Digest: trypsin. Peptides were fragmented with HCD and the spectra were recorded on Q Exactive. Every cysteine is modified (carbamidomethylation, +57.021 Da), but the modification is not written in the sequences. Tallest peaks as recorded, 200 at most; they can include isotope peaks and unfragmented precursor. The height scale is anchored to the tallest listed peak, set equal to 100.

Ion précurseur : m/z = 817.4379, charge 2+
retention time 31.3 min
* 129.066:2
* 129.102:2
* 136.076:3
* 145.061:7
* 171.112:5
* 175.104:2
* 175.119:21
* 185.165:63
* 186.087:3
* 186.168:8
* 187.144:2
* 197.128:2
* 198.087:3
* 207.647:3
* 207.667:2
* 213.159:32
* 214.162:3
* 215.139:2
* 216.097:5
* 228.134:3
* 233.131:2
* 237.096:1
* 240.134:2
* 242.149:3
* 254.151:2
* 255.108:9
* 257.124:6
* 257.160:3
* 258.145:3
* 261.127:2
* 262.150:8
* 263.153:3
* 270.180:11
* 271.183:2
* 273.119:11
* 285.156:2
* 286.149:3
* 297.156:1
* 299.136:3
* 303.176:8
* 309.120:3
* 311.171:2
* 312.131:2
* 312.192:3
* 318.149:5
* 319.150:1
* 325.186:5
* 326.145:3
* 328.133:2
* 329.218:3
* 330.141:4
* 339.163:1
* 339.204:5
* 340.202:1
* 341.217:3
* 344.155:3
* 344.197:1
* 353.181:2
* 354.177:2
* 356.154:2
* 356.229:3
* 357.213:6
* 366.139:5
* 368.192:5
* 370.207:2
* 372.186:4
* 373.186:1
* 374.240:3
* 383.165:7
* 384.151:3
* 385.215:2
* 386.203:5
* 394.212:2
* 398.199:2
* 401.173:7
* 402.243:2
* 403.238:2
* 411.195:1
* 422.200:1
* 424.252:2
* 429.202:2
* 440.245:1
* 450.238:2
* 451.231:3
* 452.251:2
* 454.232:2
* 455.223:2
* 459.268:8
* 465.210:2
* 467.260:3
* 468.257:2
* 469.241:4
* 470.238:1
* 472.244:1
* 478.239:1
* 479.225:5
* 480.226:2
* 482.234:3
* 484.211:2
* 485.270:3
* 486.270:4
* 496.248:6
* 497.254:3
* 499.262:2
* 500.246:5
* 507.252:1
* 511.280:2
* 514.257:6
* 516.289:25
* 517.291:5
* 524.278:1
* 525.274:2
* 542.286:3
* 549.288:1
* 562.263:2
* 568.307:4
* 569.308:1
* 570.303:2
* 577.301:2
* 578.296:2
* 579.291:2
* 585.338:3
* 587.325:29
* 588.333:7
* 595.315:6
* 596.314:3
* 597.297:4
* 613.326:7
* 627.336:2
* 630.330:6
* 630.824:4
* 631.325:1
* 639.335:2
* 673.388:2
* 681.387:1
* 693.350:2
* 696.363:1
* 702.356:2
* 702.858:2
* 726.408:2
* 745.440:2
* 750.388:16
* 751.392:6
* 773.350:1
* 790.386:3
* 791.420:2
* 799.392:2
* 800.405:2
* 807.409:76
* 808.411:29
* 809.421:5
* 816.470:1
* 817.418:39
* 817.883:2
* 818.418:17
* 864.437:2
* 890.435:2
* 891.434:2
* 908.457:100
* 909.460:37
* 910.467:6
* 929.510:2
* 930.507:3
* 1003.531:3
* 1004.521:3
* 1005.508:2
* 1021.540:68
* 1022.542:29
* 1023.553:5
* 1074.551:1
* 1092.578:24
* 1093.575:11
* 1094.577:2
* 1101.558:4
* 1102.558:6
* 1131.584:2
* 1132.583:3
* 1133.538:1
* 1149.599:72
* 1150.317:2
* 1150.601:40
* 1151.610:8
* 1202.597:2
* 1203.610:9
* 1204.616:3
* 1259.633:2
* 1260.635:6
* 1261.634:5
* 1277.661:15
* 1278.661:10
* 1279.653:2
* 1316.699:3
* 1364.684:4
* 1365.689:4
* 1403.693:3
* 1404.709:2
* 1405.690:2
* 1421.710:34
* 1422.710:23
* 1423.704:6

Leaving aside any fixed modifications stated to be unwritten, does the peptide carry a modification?
No, nothing to report.

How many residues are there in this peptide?
Its length is 17 residues.

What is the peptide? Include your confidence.
VIGSQGALTGYAGGVQR [confident, 99%]

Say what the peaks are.
internal GA = 129.066, immonium Y = 136.076, internal GS = 145.061, internal IG = 171.112, y1 = 175.119, a2 = 185.165, internal QG = 186.087, a2+i = 186.168, internal LT-CO = 187.144, internal LT-H2O = 197.128, internal SQ-H2O = 198.087, b2 = 213.159, b2+i = 214.162, internal LT = 215.139, internal SQ = 216.097, internal VQ = 228.134, internal IGS-H2O = 240.134, internal GAL = 242.149, internal GSQ-H2O = 255.108, internal QGA = 257.124, internal IGS = 258.145, b3 = 270.180, b3+i = 271.183, internal GSQ = 273.119, internal GVQ = 285.156, y2-NH3 = 286.149, y2 = 303.176, a4 = 329.218, internal GSQG = 330.141, b4-H2O = 339.204, internal SQGA = 344.155, b4 = 357.213, internal QGAL = 370.207, y3-NH3 = 385.215, internal IGSQ = 386.203, y3 = 402.243, y4 = 459.268, b5-H2O = 467.260, b5 = 485.270, y5-NH3 = 499.262, y5 = 516.289, y5+i = 517.291, b6-H2O = 524.278, y6-NH3 = 570.303, a7 = 585.338, y6 = 587.325, y6+i = 588.333, b7-H2O = 595.315, b7-H2O+i = 596.314, b7 = 613.326, y13-H2O^2 = 630.330, y13^2 = 639.335, y15-H2O^2 = 702.356, y15-H2O^2+i = 702.858, b8 = 726.408, y7 = 750.388, y7+i = 751.392, y8-NH3 = 790.386, y8 = 807.409, y8+i = 808.411, y8+2i = 809.421, y9 = 908.457, y9+i = 909.460, y9+2i = 910.467, y10-H2O = 1003.531, y10-NH3 = 1004.521, y10 = 1021.540, y10+i = 1022.542, y10+2i = 1023.553, y11 = 1092.578, y11+i = 1093.575, y11+2i = 1094.577, b12-NH3 = 1101.558, y12-H2O = 1131.584, y12-H2O+i = 1132.583, y12 = 1149.599, y12+i = 1150.601, y12+2i = 1151.610, y13-NH3 = 1260.635, y13-NH3+i = 1261.634, y13 = 1277.661, y13+i = 1278.661, y13+2i = 1279.653, y14 = 1364.684, y14+i = 1365.689, y15-H2O = 1403.693, y15 = 1421.710, y15+i = 1422.710, y15+2i = 1423.704

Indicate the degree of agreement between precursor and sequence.
We calculate m/z 817.4365, so the error is +1.8 ppm.

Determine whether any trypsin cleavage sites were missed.
The peptide contains none.

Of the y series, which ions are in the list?
y1, y2, y3, y4, y5, y6, y7, y8, y9, y10, y11, y12, y13, y14 and y15.

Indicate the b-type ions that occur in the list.
b2, b3, b4, b5, b7 and b8.